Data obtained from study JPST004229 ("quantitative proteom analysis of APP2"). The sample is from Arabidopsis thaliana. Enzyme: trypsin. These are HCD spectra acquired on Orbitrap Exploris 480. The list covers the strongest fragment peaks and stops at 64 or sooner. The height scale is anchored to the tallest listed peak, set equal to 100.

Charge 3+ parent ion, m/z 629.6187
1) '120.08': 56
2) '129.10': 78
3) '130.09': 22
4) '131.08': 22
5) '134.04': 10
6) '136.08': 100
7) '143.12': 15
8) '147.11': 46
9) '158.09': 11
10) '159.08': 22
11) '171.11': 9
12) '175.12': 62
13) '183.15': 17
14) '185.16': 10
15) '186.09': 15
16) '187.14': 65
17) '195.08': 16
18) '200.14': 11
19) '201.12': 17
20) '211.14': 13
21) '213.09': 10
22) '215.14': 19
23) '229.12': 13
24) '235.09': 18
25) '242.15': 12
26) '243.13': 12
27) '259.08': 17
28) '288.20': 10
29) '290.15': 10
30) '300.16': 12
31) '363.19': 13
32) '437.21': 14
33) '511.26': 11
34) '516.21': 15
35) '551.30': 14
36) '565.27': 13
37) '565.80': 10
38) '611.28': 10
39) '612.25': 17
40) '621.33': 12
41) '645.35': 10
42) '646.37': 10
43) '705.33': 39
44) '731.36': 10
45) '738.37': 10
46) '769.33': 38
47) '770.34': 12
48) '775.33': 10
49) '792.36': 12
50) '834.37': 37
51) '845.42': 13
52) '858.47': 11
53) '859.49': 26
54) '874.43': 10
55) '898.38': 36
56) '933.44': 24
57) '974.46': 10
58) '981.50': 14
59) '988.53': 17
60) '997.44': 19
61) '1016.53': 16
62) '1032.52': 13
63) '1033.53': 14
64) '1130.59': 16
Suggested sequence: TSEFEAAIENGDM(+15.99)TSLR [possible, 60%]
Peak identities:
175.12	y1
120.08	immonium F
158.09	y1-NH3
288.20	y2
974.46	y9-CH4SO